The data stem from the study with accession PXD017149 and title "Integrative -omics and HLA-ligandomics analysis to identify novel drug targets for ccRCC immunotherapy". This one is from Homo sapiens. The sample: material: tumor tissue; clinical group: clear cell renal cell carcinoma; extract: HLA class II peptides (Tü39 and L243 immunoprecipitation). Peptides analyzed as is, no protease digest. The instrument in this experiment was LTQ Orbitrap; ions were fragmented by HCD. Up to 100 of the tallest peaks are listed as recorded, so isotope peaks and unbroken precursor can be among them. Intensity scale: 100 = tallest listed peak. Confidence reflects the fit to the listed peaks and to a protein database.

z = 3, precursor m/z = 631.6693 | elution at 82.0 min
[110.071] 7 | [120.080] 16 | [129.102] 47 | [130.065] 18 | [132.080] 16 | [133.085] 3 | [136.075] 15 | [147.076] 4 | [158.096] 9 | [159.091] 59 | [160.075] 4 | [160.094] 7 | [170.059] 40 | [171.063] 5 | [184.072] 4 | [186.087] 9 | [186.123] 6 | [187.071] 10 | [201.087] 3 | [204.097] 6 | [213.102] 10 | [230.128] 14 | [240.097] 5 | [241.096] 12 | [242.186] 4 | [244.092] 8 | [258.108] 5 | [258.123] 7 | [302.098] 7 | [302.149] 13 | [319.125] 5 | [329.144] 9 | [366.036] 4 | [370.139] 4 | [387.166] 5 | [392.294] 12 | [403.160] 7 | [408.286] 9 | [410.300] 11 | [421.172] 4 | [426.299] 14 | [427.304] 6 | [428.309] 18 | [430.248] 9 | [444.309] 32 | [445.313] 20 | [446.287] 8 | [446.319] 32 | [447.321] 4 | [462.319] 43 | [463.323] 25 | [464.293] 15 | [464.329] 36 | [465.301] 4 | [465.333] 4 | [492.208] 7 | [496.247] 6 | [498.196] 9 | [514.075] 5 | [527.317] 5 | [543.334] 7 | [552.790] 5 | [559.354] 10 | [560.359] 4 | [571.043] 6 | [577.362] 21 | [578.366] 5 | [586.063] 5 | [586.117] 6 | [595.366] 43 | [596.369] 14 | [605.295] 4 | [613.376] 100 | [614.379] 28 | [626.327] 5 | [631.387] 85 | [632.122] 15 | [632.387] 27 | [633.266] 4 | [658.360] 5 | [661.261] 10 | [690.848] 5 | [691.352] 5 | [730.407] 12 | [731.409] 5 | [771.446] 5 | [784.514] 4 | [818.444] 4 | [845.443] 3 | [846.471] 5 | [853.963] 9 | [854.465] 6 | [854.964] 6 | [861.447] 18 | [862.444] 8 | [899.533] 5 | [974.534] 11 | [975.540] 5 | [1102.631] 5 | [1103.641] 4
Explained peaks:
- 204.097: y2 +QG
- 319.125: y3 +D
- 730.407: y7
- 861.447: y8 +M
- 974.534: y9 +I
- 1102.631: y10 +K
- 818.444: y14(2+)
- 853.963: y15(2+) +A
- 258.123: b2 +WA
- 387.166: b3 +E
- 845.443: b14(2+)
- 186.087: y2-H2O
- 187.071: y2-NH3
- 302.098: y3-NH3
- 498.196: b4-NH3
- 661.261: b5-NH3
- 230.128: a2
- 329.144: internal AEQ
- 403.160: internal EQY-H2O
- 421.172: internal EQY
- 430.248: internal KIMG
- 492.208: internal AEQY
- 136.075: immonium Y
- 159.091: immonium W
- 160.094: immonium W 13C
- 731.409: y7 13C
- 854.465: y15(2+) 13C
- 854.964: y15(2+) 13C2
- 862.444: y8 13C
- 975.540: y9 13C
- 1103.641: y10 13C
Shortlist:
1. WAEQYLKIMGKILDQG, probability 0.99
Formula: C87H137N21O24S; Calculated monoisotopic mass: 1891.9866 Da; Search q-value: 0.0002; Source protein: Endoplasmic reticulum resident protein 29 (ERP29, P30040); Taxon: Homo sapiens; Neutral mass: 1891.986 Da; Order taken from the database: Q4-L6, G10-L13, Q15-G16